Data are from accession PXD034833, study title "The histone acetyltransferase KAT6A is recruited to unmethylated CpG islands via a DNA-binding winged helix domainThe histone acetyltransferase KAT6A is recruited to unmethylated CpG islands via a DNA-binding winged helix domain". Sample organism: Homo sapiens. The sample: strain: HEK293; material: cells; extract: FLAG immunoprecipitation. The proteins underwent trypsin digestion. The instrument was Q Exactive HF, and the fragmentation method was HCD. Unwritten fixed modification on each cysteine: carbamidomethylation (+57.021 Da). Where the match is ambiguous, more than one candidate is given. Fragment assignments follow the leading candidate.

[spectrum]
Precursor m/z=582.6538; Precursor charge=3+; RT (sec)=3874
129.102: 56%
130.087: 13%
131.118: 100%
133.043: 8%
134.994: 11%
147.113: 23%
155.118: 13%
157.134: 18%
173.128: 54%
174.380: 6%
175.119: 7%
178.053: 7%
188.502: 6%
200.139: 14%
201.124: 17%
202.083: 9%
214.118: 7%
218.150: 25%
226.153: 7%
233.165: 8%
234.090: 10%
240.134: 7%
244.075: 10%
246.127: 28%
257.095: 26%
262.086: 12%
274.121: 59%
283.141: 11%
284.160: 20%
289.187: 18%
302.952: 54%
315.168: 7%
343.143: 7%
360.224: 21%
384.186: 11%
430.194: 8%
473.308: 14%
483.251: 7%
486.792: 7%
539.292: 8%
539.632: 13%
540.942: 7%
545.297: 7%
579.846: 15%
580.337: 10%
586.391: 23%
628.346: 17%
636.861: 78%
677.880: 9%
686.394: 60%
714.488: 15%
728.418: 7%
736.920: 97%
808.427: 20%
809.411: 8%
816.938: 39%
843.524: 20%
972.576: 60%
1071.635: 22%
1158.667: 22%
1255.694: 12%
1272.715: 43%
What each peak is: 736.920 (y14²⁺) | 636.861 (y12²⁺) | 686.394 (y13²⁺) | 972.576 (y9) | 274.121 (b2) | 129.102 (y1-H2O) | 1272.715 (y12) | 816.938 (y15²⁺) | 246.127 (a2) | 218.150 (y2) | 147.113 (y1) | 586.391 (y6) | 1158.667 (y11) | 1071.635 (y10) | 360.224 (y4) | 808.427 (y15-NH3²⁺) | 843.524 (y8) | 289.187 (y3) | 628.346 (y12-NH3²⁺) | 201.124 (y2-NH3) | 579.846 (y11²⁺) | 714.488 (y7) | 473.308 (y5) | 200.139 (y2-H2O) | 130.087 (y1-NH3) | 1255.694 (y12-NH3) | 262.086 (CT internal) | 234.090 (CT-CO internal) | 244.075 (CT-H2O internal) | 202.083 (NS internal) | 677.880 (y13-NH3²⁺) | 133.043 (immonium C(cam)) | 430.194 (NSVE internal) | 214.118 (VN internal) | 315.168 (TVN internal) | 486.792 (y9²⁺)
Assignment: LCTVNSVEEKILAAAK
Match confidence: confident, 99%
Other possibilities: nothing close
Modified residues: only the fixed ones
Error: +0.1 ppm
Share of listed intensity explained: 68%
Bonds covered: 15 of 15
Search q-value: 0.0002